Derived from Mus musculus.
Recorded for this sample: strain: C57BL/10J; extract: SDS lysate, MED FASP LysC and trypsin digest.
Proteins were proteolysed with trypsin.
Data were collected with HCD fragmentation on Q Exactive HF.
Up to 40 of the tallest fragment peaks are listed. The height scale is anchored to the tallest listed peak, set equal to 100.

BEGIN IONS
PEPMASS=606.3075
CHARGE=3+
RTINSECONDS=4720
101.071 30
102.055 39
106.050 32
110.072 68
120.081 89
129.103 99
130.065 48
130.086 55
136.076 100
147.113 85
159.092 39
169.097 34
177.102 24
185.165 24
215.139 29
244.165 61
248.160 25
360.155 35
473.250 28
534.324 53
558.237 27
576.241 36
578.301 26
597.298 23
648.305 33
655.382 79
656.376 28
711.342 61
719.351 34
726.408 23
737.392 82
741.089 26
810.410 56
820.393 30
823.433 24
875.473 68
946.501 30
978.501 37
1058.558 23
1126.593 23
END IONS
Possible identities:
1. QMATSGPPTAGGLRWTVS	tentative
Neutral mass: 1815.901 Da
Annotation: 106.050 = y1 | 875.473 = y8 | 946.501 = y9 | 576.241 = b6 | 1126.593 = y11-H2O | 558.237 = b6-H2O | 101.071 = a1 | 159.092 = imm(W)